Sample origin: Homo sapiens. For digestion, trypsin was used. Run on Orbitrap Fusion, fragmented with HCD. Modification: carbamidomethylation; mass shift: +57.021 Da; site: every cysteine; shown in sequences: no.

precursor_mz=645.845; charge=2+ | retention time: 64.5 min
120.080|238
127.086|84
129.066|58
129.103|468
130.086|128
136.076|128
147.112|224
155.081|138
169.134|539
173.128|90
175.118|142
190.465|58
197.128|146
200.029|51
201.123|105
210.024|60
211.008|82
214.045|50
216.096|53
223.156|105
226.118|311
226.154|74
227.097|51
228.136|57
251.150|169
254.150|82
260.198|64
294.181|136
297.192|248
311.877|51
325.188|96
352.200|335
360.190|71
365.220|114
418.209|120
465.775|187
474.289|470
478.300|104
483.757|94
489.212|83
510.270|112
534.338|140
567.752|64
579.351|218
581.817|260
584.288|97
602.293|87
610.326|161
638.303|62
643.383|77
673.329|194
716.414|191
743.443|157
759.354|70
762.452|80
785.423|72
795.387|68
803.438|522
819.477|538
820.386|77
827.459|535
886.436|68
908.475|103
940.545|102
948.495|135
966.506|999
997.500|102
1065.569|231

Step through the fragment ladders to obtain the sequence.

The precursor at m/z 645.845 with charge 2+ has a neutral mass of 1289.675 Da.

y series, C-terminal end first, starting from the mass of water plus a proton (19.018):
y1 147.112: +128.094 = K
y2 294.181: +147.069 = F
y3 365.220: +71.039 = A
y4 478.300: +113.080 = L/I
y5 579.351: +101.051 = T
y6 716.414: +137.063 = H
y7 803.438: +87.024 = S
y8 966.506: +163.068 = Y
y9 1065.569: +99.063 = V
End of the y ladder to MH+: 225.11 = a gap that fits P + Q (order open)

The b series is read from the N-terminus and starts from a proton (1.007):
b? 129.066: +128.059 = a gap that fits Q, or A + G (order open)
b? 226.118: +97.052 = P
b? 325.188: +99.070 = V
b? 997.500: +672.312 = an open gap
MH+ - H2O - last b ion: 275.17 = a gap that fits F + K (order open)

These singly charged ions give only part of the sequence: <128.059>PVYSHTLAFK. Each L may be isoleucine.

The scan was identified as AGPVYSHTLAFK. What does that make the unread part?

Gap 128.059 -> AG (128.059)
The peptide's calculated mass is 1289.677 Da.

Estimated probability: 0.99
Peak annotations:
147.112: y1
294.181: y2
365.220: y3
478.300: y4
579.351: y5
716.414: y6
803.438: y7
966.506: y8
483.757: y8^2
1065.569: y9
581.817: y10^2
610.326: y11^2
129.066: b2
226.118: b3
325.188: b4
997.500: b10
129.103: y1-H2O
130.086: y1-NH3
785.423: y7-H2O
948.495: y8-H2O
795.387: b8-H2O
908.475: b9-H2O
297.192: a4
127.086: internal-GP-CO
155.081: internal-GP
169.134: internal-PV-CO
197.128: internal-PV
254.150: internal-GPV
352.200: internal-HTL
360.190: internal-PVY
489.212: internal-YSHT
120.080: immonium F
136.076: immonium Y